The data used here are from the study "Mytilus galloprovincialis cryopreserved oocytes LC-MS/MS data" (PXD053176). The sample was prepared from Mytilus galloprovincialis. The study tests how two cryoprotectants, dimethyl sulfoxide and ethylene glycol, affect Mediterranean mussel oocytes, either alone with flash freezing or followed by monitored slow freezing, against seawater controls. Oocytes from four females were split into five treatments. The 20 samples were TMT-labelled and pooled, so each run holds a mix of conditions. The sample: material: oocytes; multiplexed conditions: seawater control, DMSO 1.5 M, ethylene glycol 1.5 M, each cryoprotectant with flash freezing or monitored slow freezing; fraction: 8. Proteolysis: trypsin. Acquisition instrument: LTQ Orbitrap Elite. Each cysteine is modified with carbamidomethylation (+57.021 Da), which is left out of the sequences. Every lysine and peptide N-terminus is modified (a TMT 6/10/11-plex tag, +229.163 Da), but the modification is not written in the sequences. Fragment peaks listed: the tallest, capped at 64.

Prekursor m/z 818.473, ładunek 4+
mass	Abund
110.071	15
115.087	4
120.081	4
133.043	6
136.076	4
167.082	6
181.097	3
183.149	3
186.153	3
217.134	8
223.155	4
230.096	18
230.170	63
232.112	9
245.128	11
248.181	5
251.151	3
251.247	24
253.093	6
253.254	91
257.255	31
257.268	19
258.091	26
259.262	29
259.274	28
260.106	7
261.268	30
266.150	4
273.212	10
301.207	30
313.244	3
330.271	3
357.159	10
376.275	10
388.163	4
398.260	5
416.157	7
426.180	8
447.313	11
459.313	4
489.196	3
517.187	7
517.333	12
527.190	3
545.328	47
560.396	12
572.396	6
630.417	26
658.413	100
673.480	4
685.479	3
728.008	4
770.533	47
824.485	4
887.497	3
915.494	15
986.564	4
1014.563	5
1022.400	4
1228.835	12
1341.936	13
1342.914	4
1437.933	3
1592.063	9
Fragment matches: 376.275 y(1); 447.313 y(2); 560.396 y(3); 673.480 y(4); 770.533 y(5); 1228.835 y(7); 728.008 y(9)^2+; 1592.063 y(10); 301.207 b(1); 398.260 b(2); 545.328 b(3); 658.413 b(4); 915.494 b(6); 1014.563 b(7); 273.212 a(1); 517.333 a(3); 630.417 a(4); 887.497 a(6); 986.564 a(7); 217.134 PF-28 internal; 223.155 HI-28 internal; 230.096 PC-28 internal; 232.112 CV-28 internal; 245.128 PF internal; 251.151 HI internal; 253.093 DH internal; 258.091 PC internal; 260.106 CV internal; 357.159 PCV internal; 388.163 CVQ internal; 416.157 YDH internal; 459.313 TK internal; 517.187 PCVC internal; 572.396 ITK internal; 685.479 IITK internal; 110.071 imm. H; 120.081 imm. F; 133.043 imm. C(cam); 136.076 imm. Y; 230.170 whole tag
Rank 1: APFIPCVCVQYDHIITKPILAK, high
PTMs: only the fixed ones
Formula: C144[13C]12H251N32[15N]3O36S2
Explained intensity: 64%
Bond coverage: 14 of 21